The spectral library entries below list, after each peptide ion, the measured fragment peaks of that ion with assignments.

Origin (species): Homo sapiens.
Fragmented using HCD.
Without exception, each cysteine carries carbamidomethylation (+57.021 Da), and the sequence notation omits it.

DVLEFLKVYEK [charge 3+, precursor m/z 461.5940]
'120.082': 8 <Imm-F>
'127.088': 10
'129.104': 15 <y1-18>
'130.088': 7 <y1-17>
'136.077': 3 <Imm-Y>
'142.088': 12
'147.114': 9 <y1>
'169.099': 8
'170.083': 3
'187.110': 100 <a2>
'197.131': 1
'201.114': 1
'215.106': 13 <b2>
'215.142': 24 <internal-LE-28>
'216.131': 1
'231.116': 3
'233.168': 5
'242.189': 3 <internal-LK>
'243.137': 24 <internal-LE>
'249.126': 4 <internal-EF-28>
'258.147': 5 <y2-18>
'263.143': 2 <internal-VY>
'276.158': 4 <y2>
'277.121': 3 <internal-EF>
'359.033': 11
'386.976': 2
'390.203': 7
'429.093': 6
'439.223': 12 <y3>
'450.251': 1
'463.776': 17 <y7(2+)>
'488.328': 6 <internal-FLKV>
'519.294': 15 <y8-18(2+)>
'520.284': 4 <y4-18>
'528.299': 9 <y8(2+)>
'538.295': 13 <y4>
'566.829': 2
'584.841': 34 <y9(2+)>
'599.362': 2
'617.372': 2
'633.365': 1
'651.391': 3
'666.389': 17 <y5>
'730.457': 1
'762.444': 1 <y6-17>
'779.475': 12 <y6>
'780.459': 6
'781.447': 1
'908.517': 1
'909.495': 1
'926.544': 26 <y7>
'1022.560': 1
'1037.586': 2 <y8-18>
'1055.591': 6 <y8>
Chance of being right: 0.99

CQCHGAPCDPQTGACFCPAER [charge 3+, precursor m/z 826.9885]
'115.086': 36
'116.070': 14
'129.102': 13
'133.043': 19 <a1>
'136.076': 6
'138.055': 14
'143.081': 8
'155.081': 5
'171.076': 34
'175.119': 30 <y1>
'198.123': 6 <internal-PQ-28>
'226.118': 54 <internal-PQ>
'230.115': 6 <internal-QT>
'242.113': 25
'242.151': 7
'258.089': 7 <internal-PC>
'280.111': 6
'282.108': 6
'289.096': 13 <b2>
'304.161': 7 <y2>
'309.155': 7 <internal-PQT-18>
'313.150': 6
'327.165': 18 <internal-PQT>
'373.116': 55 <internal-PCD>
'388.180': 28
'426.154': 6 <internal-QCH>
'455.224': 16 <y4-17>
'470.194': 7 <y7(2+)>
'472.250': 74 <y4>
'486.166': 6 <b8(2+)>
'501.282': 16
'543.680': 18 <b9(2+)>
'586.185': 13 <b4>
'598.231': 19 <internal-PCDPQ>
'632.279': 38 <y5>
'643.206': 15 <b5>
'679.783': 5
'680.281': 8
'686.247': 19 <a6>
'688.292': 15 <y12-18(2+)>
'688.795': 30 <y12-17(2+)>
'697.201': 7
'697.303': 20 <y12(2+)>
'699.284': 5
'713.359': 25
'714.244': 100 <b6>
'779.354': 38 <y6>
'798.265': 5
'809.379': 6
'883.860': 7
'939.378': 61 <y7>
'954.497': 7
'971.322': 7 <b8>
'982.493': 17
'1010.418': 34 <y8>
'1067.436': 78 <y9>
'1069.439': 6
'1086.354': 87 <b9>
'1168.485': 68 <y10>
'1240.459': 5
'1296.535': 5 <y11>
'1311.474': 5 <b11>
'1393.581': 8
'1394.597': 13
Chance of being right: 0.99

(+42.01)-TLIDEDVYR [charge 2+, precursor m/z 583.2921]
'110.072': 1
'120.081': 5
'126.056': 1
'129.103': 4
'130.087': 1
'134.994': 2
'136.076': 4 <Imm-Y>
'147.113': 2
'173.129': 2
'175.119': 8 <y1>
'195.113': 3
'199.181': 11 <internal-LI-28>
'201.124': 3 <internal-ID-28>
'211.145': 1
'215.139': 1
'227.175': 3 <internal-LI>
'229.118': 3 <internal-ID>
'239.139': 38 <b2-18>
'245.077': 1 <internal-DE>
'255.119': 2
'257.150': 11 <b2>
'310.176': 1
'321.157': 4 <y2-17>
'329.000': 1
'338.182': 7 <y2>
'342.203': 3 <internal-LID>
'342.240': 2 <a3>
'350.983': 3
'360.103': 5 <internal-DED>
'370.233': 3 <b3>
'437.251': 12 <y3>
'524.960': 2
'552.276': 11 <y4>
'570.335': 1
'659.351': 3
'663.307': 3 <y5-18>
'681.320': 23 <y5>
'776.333': 1
'778.336': 1 <y6-18>
'779.326': 3 <y6-17>
'796.347': 100 <y6>
'909.431': 38 <y7>
'930.429': 1
'954.280': 1
'1022.514': 3 <y8>
Chance of being right: 0.99